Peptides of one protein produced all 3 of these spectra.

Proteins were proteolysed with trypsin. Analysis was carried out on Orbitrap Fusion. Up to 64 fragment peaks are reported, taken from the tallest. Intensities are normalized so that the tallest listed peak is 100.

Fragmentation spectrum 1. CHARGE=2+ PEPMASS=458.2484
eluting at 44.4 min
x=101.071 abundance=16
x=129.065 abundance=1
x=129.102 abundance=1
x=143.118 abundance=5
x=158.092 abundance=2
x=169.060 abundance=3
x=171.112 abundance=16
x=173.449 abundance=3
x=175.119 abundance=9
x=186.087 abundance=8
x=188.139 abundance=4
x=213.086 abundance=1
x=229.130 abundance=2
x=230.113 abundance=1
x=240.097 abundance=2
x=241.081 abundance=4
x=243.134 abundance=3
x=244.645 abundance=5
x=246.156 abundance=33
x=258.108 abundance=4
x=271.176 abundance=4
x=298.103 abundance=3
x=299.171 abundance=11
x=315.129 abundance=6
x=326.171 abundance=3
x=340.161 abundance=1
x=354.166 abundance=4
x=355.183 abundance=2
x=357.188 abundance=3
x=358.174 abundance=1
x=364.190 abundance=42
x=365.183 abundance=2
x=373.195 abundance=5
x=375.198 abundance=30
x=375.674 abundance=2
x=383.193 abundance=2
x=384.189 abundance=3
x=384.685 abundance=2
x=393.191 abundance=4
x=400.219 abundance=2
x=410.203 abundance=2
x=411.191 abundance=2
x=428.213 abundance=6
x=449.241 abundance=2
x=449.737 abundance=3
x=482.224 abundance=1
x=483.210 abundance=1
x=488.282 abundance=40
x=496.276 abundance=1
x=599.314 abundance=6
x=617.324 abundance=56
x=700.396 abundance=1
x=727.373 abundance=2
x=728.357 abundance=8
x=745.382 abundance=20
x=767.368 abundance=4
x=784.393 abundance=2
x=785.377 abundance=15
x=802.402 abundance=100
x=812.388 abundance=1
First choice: IGQEIEAR (99%)
Annotation: 802.402 -> y7+ | 617.324 -> y5+ | 364.190 -> y6-H2O++ | 488.282 -> y4+ | 246.156 -> y2+ | 375.198 -> y3+ | 745.382 -> y6+ | 101.071 -> imm Q | 171.112 -> b2+ | 785.377 -> y7-NH3+ | 299.171 -> b3+ | 175.119 -> y1+ | 186.087 -> internal-GQ | 728.357 -> y6-NH3+ | 599.314 -> y5-H2O+ | 315.129 -> internal-GQE | 428.213 -> b4+ | 143.118 -> a2+ | 373.195 -> y6++ | 244.645 -> y4++ | 393.191 -> y7-NH3++ | 271.176 -> a3+ | 258.108 -> internal-QE | 449.737 -> p-NH3++ | 357.188 -> y3-H2O+ | 243.134 -> internal-EI | 727.373 -> y6-H2O+ | 784.393 -> y7-H2O+ | 449.241 -> p-H2O++ | 400.219 -> a4+ | 240.097 -> internal-QE-H2O | 411.191 -> b4-NH3+ | 158.092 -> y1-NH3+ | 229.130 -> y2-NH3+ | 410.203 -> b4-H2O+ | 230.113 -> internal-QE-CO | 358.174 -> y3-NH3+

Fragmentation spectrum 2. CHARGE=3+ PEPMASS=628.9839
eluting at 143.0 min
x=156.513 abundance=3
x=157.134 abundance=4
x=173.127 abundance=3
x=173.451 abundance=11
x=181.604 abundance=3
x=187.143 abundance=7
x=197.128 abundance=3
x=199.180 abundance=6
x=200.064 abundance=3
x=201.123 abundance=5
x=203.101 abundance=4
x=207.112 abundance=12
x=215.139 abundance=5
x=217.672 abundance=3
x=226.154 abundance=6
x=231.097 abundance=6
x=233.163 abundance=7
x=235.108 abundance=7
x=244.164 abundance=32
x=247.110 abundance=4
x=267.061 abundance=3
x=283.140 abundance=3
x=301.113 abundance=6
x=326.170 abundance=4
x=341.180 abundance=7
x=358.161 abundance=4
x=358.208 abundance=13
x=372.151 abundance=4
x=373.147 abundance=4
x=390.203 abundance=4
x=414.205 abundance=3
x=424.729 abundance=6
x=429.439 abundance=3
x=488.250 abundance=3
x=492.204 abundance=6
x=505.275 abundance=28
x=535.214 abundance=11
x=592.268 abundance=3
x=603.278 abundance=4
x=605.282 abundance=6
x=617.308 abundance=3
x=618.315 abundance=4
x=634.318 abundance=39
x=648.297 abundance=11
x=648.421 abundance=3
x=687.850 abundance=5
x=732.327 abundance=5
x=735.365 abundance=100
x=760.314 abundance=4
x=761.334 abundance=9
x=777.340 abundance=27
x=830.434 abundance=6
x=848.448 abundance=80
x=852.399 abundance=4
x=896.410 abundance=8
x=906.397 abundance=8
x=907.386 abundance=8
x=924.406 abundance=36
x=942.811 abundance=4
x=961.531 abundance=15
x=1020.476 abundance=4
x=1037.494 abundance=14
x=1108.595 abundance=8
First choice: YAGQDIEFIITEFNPK (99%)
Annotation: 735.365 -> y6+ | 848.448 -> y7+ | 634.318 -> y5+ | 924.406 -> b8+ | 244.164 -> y2+ | 505.275 -> y4+ | 777.340 -> b7+ | 961.531 -> y8+ | 1037.494 -> b9+ | 358.208 -> y3+ | 207.112 -> a2+ | 648.297 -> b6+ | 535.214 -> b5+ | 896.410 -> a8+ | 907.386 -> b8-NH3+ | 906.397 -> b8-H2O+ | 1108.595 -> y9+ | 341.180 -> y3-NH3+ | 187.143 -> internal-IT-CO | 235.108 -> b2+ | 226.154 -> y2-H2O+ | 301.113 -> internal-GQD | 424.729 -> y7++ | 231.097 -> internal-TE | 830.434 -> y7-H2O+ | 492.204 -> internal-TEFN | 215.139 -> internal-IT | 358.161 -> internal-DIE | 203.101 -> internal-TE-CO | 372.151 -> internal-AGQD | 760.314 -> b7-NH3+ | 390.203 -> internal-IEF | 488.250 -> y4-NH3+ | 197.128 -> internal-IT-H2O

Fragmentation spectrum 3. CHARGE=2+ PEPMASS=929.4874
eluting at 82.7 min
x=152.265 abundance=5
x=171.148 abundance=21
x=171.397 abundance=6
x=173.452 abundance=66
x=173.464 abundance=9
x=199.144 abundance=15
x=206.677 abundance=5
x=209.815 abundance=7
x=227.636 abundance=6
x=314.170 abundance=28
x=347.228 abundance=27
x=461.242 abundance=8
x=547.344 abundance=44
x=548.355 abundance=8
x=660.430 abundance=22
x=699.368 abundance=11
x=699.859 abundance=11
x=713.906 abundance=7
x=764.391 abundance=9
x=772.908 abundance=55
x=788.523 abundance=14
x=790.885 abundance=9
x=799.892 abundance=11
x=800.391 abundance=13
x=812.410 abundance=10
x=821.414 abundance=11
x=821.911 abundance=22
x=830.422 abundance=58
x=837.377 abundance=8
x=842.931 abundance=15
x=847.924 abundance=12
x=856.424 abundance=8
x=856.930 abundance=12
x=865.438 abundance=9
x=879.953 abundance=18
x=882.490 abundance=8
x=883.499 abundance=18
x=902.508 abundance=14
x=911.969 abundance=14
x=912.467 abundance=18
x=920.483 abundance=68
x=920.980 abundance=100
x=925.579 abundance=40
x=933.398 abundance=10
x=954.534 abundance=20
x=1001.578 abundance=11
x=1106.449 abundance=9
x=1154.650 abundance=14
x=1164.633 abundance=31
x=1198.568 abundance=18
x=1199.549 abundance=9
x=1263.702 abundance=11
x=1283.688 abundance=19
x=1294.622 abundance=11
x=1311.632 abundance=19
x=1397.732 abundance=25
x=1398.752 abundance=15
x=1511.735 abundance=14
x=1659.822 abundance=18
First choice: VVDFNENDHKISLSIK (99%)
Annotation: 920.980 -> p-NH3++ | 920.483 -> p-H2O++ | 830.422 -> y14++ | 772.908 -> y13++ | 547.344 -> y5+ | 925.579 -> y8+ | 314.170 -> b3+ | 347.228 -> y3+ | 1397.732 -> y12+ | 660.430 -> y6+ | 821.911 -> y14-NH3++ | 171.148 -> a2+ | 1311.632 -> b11+ | 1283.688 -> y11+ | 879.953 -> y15++ | 1659.822 -> y14+ | 199.144 -> b2+ | 1154.650 -> y10+ | 1511.735 -> b13+ | 788.523 -> y7+ | 800.391 -> b14++ 13C | 856.930 -> b15++ 13C | 847.924 -> b15-NH3++ | 699.368 -> y12++ | 1294.622 -> b11-NH3+ | 799.892 -> b14++ | 821.414 -> y14-H2O++ | 933.398 -> b8+ | 764.391 -> y13-NH3++ | 790.885 -> b14-H2O++ | 461.242 -> b4+ | 856.424 -> b15++

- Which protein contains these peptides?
  4-hydroxy-3-methylbut-2-enyl diphosphate reductase (ispH, C0D1C6, [Clostridium] asparagiforme).

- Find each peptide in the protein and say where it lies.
  YAGQDIEFIITEFNPK (440-455), IGQEIEAR (614-621), VVDFNENDHKISLSIK (622-637).

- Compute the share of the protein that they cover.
  Coverage = 40/660 residues = 6%.